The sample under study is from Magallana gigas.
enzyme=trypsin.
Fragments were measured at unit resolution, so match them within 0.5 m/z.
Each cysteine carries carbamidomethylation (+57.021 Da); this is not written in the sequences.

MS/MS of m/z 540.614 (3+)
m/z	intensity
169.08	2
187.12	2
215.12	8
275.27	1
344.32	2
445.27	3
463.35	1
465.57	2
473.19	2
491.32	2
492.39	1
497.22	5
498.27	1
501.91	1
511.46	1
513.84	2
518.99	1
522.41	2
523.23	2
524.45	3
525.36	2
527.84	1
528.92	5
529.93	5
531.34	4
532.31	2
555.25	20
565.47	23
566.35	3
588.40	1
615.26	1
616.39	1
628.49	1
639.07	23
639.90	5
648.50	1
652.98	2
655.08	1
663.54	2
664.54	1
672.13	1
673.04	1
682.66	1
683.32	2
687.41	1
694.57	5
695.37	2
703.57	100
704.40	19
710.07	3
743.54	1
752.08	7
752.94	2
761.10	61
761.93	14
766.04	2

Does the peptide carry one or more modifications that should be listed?
Nope.

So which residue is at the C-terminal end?
Lysine [K].

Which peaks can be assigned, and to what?
m/z 529.93: y9++
m/z 565.47: y10++ +A
m/z 639.07: y11++ +F
m/z 703.57: y12++ +E
m/z 761.10: y13++ +D
m/z 215.12: b2+ +VD
m/z 473.19: b4-H2O+
m/z 187.12: a2+

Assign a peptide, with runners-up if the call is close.
#1 VDEFAQAVQEVEKK [99%]